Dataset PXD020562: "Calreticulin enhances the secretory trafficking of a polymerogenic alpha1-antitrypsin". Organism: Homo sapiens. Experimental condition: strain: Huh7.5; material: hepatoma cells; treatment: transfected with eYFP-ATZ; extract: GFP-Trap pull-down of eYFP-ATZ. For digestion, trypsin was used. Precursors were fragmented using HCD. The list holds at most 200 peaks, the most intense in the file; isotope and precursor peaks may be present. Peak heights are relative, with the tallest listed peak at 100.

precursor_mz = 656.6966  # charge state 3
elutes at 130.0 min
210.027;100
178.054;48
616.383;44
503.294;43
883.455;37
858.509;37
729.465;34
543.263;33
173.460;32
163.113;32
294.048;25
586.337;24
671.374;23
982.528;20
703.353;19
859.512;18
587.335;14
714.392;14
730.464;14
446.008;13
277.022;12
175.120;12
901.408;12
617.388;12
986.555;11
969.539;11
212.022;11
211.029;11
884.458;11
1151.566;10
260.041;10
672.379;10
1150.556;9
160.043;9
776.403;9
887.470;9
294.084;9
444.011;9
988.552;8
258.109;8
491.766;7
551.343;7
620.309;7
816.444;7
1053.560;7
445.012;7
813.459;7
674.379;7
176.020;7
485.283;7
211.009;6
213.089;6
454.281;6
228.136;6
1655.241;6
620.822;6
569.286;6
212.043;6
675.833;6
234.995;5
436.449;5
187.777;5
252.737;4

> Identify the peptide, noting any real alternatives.
NSLKDLPDVQELITQVR, almost certain, 99%

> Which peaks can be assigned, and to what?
{"616.383": "y5", "503.294": "y4", "883.455": "b8", "858.509": "y7", "729.465": "y6", "671.374": "b6", "982.528": "b9", "859.512": "y7 13C", "730.464": "y6 13C", "175.120": "y1", "617.388": "y5 13C", "986.555": "y8", "969.539": "y8-17", "884.458": "b8 13C", "672.379": "b6 13C", "491.766": "b9(2+)", "620.309": "b11(2+)", "485.283": "y4-18"}

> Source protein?
Signal recognition particle subunit SRP68 (SRP68, Q9UHB9), residues 505 to 521.